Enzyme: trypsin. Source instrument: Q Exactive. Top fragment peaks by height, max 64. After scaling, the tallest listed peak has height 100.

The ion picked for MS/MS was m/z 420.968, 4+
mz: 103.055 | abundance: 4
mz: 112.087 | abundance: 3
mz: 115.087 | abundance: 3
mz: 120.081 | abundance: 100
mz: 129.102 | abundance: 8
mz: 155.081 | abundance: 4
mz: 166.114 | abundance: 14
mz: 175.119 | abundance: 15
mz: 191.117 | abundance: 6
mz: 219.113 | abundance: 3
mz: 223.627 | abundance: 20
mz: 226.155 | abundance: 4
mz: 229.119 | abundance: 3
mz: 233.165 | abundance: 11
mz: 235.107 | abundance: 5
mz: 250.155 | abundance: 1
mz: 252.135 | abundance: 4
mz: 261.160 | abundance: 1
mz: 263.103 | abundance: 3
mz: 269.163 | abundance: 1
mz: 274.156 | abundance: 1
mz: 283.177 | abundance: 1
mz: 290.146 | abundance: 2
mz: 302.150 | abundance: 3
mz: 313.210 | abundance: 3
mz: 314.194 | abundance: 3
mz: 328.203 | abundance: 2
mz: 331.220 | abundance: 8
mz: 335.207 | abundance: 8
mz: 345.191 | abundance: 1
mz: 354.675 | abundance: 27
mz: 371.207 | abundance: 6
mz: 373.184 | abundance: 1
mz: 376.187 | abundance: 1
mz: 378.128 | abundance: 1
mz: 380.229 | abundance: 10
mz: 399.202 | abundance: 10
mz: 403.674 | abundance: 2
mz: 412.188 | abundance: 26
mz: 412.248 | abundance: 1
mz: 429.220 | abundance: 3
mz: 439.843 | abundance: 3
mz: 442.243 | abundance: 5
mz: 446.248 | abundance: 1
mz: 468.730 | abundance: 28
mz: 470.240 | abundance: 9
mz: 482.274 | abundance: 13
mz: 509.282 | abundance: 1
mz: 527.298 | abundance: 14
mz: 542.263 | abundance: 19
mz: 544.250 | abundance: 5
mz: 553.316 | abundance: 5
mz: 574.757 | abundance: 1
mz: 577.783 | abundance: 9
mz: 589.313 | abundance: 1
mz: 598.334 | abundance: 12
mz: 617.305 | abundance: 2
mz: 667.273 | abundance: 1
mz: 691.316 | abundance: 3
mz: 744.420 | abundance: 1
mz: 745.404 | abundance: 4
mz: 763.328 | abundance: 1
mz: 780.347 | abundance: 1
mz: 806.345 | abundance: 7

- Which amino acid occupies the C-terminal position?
  Arginine [R].

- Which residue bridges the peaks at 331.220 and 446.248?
  The observed gap, 115.028, agrees with the residue mass of aspartate (D), 115.027.

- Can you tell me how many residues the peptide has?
  14 amino acid residues.

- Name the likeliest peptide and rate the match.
  KPPGFAFIDFDDRR (confidence 0.99)

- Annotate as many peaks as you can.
  175.119 y1, 331.220 y2, 166.114 y2++, 446.248 y3, 223.627 y3++, 354.675 y5++, 412.188 y6++, 468.730 y7++, 542.263 y8++, 577.783 y9++, 226.155 b2, 380.229 b4, 527.298 b5, 598.334 b6, 745.404 b7, 313.210 y2-H2O, 314.194 y2-NH3, 429.220 y3-NH3, 544.250 y4-NH3, 691.316 y5-NH3, 806.345 y6-NH3, 403.674 y6-NH3++, 509.282 b5-H2O, 155.081 int(PG), 191.117 int(FA-CO), 219.113 int(FA), 229.119 int(ID), 233.165 int(FI-CO), 235.107 int(DF-CO), 252.135 int(PPG), 261.160 int(FI), 263.103 int(DF), 302.150 int(PGF), 373.184 int(PGFA), 376.187 int(FID), 378.128 int(DFD), 399.202 int(PPGF), 470.240 int(PPGFA), 617.305 int(PPGFAF), 112.087 imm. R-NH3, 120.081 imm. F

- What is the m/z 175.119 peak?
  The peak at m/z 175.119 is assigned to y1, which represents the last residue (R), charge 1+.

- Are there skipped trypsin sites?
  Missed sites: 1, after R13.

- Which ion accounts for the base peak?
  The ion at m/z 120.081 is imm. F, corresponding to the immonium ion of phenylalanine.